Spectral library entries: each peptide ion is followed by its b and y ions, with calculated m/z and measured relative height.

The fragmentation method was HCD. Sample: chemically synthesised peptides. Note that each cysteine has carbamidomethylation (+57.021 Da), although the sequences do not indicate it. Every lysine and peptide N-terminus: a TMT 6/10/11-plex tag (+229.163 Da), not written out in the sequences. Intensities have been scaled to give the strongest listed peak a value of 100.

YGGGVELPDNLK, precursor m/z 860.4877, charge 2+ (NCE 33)
'815.482': 100 y5
'603.403': 97 y3
'792.409': 83 b6
'376.276': 70 y1
'905.493': 65 b7
'393.234': 50 b1
'663.366': 27 b5
'1117.573': 27 b9
'928.567': 23 y6
'450.255': 21 b2
'489.360': 21 y2
'564.298': 21 b4
'1057.609': 13 y7
'507.276': 12 b3
'664.375': 12 y11++
'1327.742': 9 y11
'718.430': 6 y4
'1231.616': 4 b10
'1213.699': 3 y9
'1270.720': 3 y10
'1344.700': 3 b11
'1156.677': 2 y8
'1002.546': 1 b8

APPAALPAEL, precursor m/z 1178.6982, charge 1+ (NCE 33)
'637.387': 100 b5
'878.498': 95 y9
'750.471': 94 b6
'301.207': 55 b1
'566.350': 27 b4
'429.234': 26 y4
'398.260': 19 b2
'1047.604': 8 b9
'542.318': 7 y5
'918.561': 6 b8
'781.445': 4 y8
'261.145': 2 y2
'847.524': 2 b7
'332.182': 1 y3
'495.313': 1 b3

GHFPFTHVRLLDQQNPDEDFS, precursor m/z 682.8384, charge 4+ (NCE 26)
'826.078': 100 b19+++
'674.029': 59 b15+++
'744.722': 24 b17+++
'1010.539': 22 b15++
'636.014': 18 b14+++
'787.736': 12 b18+++
'253.118': 10 y2
'953.518': 10 b14++
'767.946': 8 b11++
'825.459': 8 b12++
'106.050': 6 y1
'889.489': 6 b13++
'571.319': 4 b3
'593.328': 4 b13+++
'709.268': 4 y6
'424.251': 2 b2
'527.277': 2 b7++
'576.811': 2 b8++

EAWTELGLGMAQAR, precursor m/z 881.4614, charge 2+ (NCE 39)
'359.213': 100 b1
'430.250': 80 b2
'846.419': 56 b5
'175.119': 48 y1
'916.503': 47 y9
'1146.594': 42 y11
'1016.525': 41 b7
'616.329': 37 b3
'803.419': 36 y8
'1403.710': 34 y13
'1332.673': 27 y12
'717.377': 23 b4
'1186.631': 21 b9
'959.504': 20 b6
'1045.546': 19 y10
'633.314': 18 y6
'1129.609': 13 b8
'246.156': 10 y2
'445.252': 10 y4
'374.215': 7 y3
'746.398': 6 y7
'1388.708': 6 b11
'1317.671': 5 b10
'1587.804': 5 b13
'576.292': 4 y5

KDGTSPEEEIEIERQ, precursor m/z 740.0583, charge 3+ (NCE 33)
'351.731': 100 b2++
'716.372': 86 b9++
'474.282': 65 b5++
'837.435': 49 b11++
'651.851': 35 b8++
'587.329': 34 b7++
'772.914': 28 b10++
'430.766': 26 b4++
'545.304': 26 y4
'674.347': 25 y5
'787.431': 25 y6
'303.178': 21 y2
'1045.516': 19 y8
'1271.611': 18 y10
'916.473': 14 y7
'636.309': 11 y10++
'947.556': 11 b5
'958.499': 11 b13++
'380.242': 9 b3++
'432.220': 9 y3
'1516.713': 9 y13
'147.076': 8 y1
'893.977': 8 b12++
'860.524': 6 b4
'1174.559': 6 y9
'294.218': 4 b1++
'587.428': 4 b1
'1358.643': 4 y11
'522.808': 3 b6++

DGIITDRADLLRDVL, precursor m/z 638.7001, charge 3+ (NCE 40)
'345.197': 100 b1
'593.817': 55 b9++
'515.303': 53 b3
'728.466': 39 y6
'535.819': 37 y9++
'785.452': 34 y14++
'628.387': 26 b4
'650.359': 20 b10++
'729.434': 20 b5
'843.493': 20 y7
'615.382': 18 y5
'844.461': 18 b6
'402.219': 16 b2
'914.531': 15 y8
'706.901': 14 b11++
'346.197': 10 y3
'500.785': 9 b7++
'132.102': 8 y1
'502.298': 7 y4
'231.170': 5 y2
'593.333': 5 y10++
'643.857': 3 y11++
'700.399': 3 y12++

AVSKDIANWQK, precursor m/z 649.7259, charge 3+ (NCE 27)
'480.300': 100 b5++
'629.382': 50 b8++
'572.361': 38 b7++
'536.842': 36 b6++
'988.578': 23 y6
'722.422': 22 b9++
'376.276': 21 y1
'504.334': 20 y2
'804.457': 19 y4
'690.414': 16 y3
'786.451': 13 b10++
'875.494': 13 y5
'823.985': 12 y10++
'301.207': 10 b1
'774.451': 10 y9++
'422.786': 7 b4++
'400.276': 6 b2
'345.710': 3 y3++
'730.935': 3 y8++
'959.593': 3 b5
'487.308': 2 b3
'1257.757': 2 b8

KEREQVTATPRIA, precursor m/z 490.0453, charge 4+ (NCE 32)
'501.296': 100 b9+++
'456.293': 79 y4
'557.341': 65 y5
'729.425': 64 y7
'628.378': 51 y6
'443.935': 39 b7+++
'467.614': 32 b8+++
'377.229': 31 b5+++
'700.917': 21 b8++
'334.543': 20 b4+++
'751.441': 20 b9++
'410.252': 15 b6+++
'665.398': 14 b7++
'565.340': 11 b5++
'533.647': 9 b10+++
'621.352': 9 y11++
'828.494': 9 y8
'203.139': 8 y2
'358.739': 8 b2++
'228.650': 6 y4++
'291.529': 6 b3+++
'359.240': 6 y3
'956.552': 6 y9
'614.874': 5 b6++
'279.174': 4 y5++
'294.218': 4 b1++
'585.681': 4 b11+++

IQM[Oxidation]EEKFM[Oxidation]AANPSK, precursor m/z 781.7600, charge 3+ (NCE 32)
'560.361': 100 y3
'343.254': 44 b1
'674.403': 44 y4
'376.276': 22 y1
'745.441': 22 y5
'816.478': 22 y6
'892.460': 22 b11++
'471.313': 11 b2
'617.349': 11 b6++
'690.883': 11 b7++
'734.423': 11 y9++
'764.401': 11 b8++
'799.920': 11 b9++
'835.438': 11 b10++

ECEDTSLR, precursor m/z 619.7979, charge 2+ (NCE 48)
'175.119': 100 y1
'476.283': 60 y4
'763.313': 45 b4
'359.213': 31 b1
'519.243': 23 b2
'648.286': 16 b3
'288.203': 9 y2
'375.235': 9 y3
'864.361': 9 b5
'591.310': 8 y5
'880.383': 6 y7
'951.393': 4 b6
'720.352': 3 y6

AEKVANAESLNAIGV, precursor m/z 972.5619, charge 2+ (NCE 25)
'828.970': 100 b12++
'885.512': 80 b13++
'793.451': 36 b11++
'914.022': 18 b14++
'736.430': 11 b10++
'636.372': 7 b8++
'679.888': 7 b9++
'288.192': 2 y3
'571.850': 2 b7++
'957.613': 2 b5
'1271.736': 2 b8
'1471.852': 2 b10
'430.250': 1 b2
'473.272': 1 y5
'787.508': 1 b3
'1071.656': 1 b6
'1142.693': 1 b7
'1358.768': 1 b9

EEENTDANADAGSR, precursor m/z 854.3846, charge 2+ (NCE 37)
'390.210': 100 y4
'761.354': 44 y8
'947.416': 42 b6
'1318.560': 26 b10
'359.213': 18 b1
'175.119': 15 y1
'617.298': 13 b3
'488.255': 11 b2
'731.341': 11 b4
'832.389': 11 b5
'1349.556': 10 y13
'1018.453': 9 b7
'1091.471': 9 y11
'1132.496': 8 b8
'1220.514': 7 y12
'1533.650': 6 b13
'876.381': 5 y9
'977.428': 5 y10
'1203.533': 5 b9
'319.172': 4 y3
'505.237': 4 y5
'576.274': 3 y6
'690.317': 3 y7
'262.151': 2 y2
'1389.597': 2 b11
'1446.618': 1 b12